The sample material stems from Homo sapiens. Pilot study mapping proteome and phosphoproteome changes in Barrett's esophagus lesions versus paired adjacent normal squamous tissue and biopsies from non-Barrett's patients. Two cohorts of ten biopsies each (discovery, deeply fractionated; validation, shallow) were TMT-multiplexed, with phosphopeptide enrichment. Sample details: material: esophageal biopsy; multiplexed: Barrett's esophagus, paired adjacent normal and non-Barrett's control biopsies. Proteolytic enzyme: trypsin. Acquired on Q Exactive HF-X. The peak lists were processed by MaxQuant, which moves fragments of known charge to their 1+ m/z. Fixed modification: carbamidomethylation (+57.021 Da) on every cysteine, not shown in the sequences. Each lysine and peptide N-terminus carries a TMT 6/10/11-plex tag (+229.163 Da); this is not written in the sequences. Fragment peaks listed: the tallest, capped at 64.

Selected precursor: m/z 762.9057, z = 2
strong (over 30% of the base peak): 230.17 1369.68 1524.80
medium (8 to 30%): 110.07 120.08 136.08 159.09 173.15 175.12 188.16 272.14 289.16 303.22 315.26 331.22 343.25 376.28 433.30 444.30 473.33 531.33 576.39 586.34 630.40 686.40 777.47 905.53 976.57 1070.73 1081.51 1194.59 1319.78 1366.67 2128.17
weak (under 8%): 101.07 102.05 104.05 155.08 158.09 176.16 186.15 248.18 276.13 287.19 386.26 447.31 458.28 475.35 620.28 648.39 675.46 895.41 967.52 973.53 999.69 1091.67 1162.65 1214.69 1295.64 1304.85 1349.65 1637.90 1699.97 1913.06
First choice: TLSVFQAMENR
Assignment confidence: near certain, 99%
Could also be: none found
PTMs: only the fixed ones; Monoisotopic mass: 1523.7969 Da; Precursor mass error: -0.0 ppm; Protein: Isoform 3 of Dystonin (DST, Q03001-3); Position in protein: 2224-2234; Protein's organism: Homo sapiens; Measured neutral mass: 1523.797 Da; Residues the ladder does not order: M8-E9
Marked peaks:
imm(Q): 101.07
imm(E): 102.05
imm(M): 104.05
imm(F): 120.08
y1-17: 158.09
y1: 175.12
cleaved tag: 230.17
y2-17: 272.14
y2: 289.16
a1: 303.22
b1: 331.22
b2: 444.30
b3: 531.33
y5: 620.28
b4: 630.40
b5: 777.47
y7: 895.41
b6: 905.53
b7: 976.57
y9: 1081.51
y10: 1194.59
precursor: 1524.80